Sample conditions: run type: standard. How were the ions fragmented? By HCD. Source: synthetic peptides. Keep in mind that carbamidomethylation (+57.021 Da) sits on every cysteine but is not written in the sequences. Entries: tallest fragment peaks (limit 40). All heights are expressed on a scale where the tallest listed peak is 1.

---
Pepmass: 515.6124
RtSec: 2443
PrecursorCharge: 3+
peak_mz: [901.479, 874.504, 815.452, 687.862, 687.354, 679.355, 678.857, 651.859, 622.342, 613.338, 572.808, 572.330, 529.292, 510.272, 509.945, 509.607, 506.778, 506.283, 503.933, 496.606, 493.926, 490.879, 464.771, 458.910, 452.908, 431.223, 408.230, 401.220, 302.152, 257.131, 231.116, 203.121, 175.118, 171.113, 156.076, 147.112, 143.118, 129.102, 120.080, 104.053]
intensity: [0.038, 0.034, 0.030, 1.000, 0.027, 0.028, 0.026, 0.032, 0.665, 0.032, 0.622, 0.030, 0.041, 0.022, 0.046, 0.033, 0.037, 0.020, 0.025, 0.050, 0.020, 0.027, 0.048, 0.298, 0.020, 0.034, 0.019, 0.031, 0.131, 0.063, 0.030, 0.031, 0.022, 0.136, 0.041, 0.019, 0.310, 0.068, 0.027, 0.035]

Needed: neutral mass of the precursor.
The value is 1543.815 Da, the product of (m/z − 1.00728) and 3.

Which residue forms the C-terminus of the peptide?
Arginine, written R.

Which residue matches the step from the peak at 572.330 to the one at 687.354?
Measured gap 115.024 versus residue mass 115.027: a match to aspartate (D).

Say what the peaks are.
y1 = 175.118; y4 = 572.330; y5 = 687.354; y6 = 815.452; y6++ = 408.230; y7++ = 464.771; y8++ = 529.292; y9++ = 572.808; y10++ = 622.342; y11++ = 687.862; y11+++ = 458.910; y12+++ = 496.606; b2 = 171.113; b3 = 302.152; b4 = 401.220; y10-H2O++ = 613.338; y11-H2O++ = 678.857; y11-NH3++ = 679.355; a2 = 143.118; p-H2O+++ = 509.607; int(MV-CO) = 203.121; int(MV) = 231.116; immonium M = 104.053; immonium F = 120.080; p-H2O+++ M+1 = 509.945

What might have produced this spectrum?
GLMVSELKDHFLR
Reliability: secure, 99%